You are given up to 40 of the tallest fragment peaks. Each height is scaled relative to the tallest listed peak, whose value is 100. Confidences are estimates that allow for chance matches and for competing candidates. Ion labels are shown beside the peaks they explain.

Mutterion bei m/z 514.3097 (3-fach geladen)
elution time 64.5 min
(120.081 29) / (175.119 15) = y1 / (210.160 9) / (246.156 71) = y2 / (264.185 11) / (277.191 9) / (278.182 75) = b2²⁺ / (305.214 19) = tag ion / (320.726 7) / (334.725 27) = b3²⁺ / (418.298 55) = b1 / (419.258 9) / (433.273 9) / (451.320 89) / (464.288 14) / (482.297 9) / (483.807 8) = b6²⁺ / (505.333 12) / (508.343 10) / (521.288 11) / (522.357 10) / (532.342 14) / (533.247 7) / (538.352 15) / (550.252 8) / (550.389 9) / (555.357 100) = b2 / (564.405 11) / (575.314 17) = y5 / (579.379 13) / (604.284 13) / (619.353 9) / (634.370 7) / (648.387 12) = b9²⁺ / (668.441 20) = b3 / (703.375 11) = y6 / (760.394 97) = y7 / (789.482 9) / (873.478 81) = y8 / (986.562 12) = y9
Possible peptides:
1) (+304.21)-LHILGQTLDAR (prob. 99%)
Mods: a TMTpro tag on the N-terminus; Formula: C62[13C]7H118N18[15N]2O19; Matched intensity: 64%; Cleavages seen: 8 of 10; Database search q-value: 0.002; Organism: Mus musculus; Measured neutral mass: 1539.907 Da; Peptide ends: one end was not made by the enzyme

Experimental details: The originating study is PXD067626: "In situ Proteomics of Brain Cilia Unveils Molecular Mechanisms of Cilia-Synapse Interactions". The sample material stems from Mus musculus. Conditions of this sample: extract: streptavidin-enriched biotinylated proteins; fraction: fraction 9. Protease used: trypsin. Ions fragmented via HCD.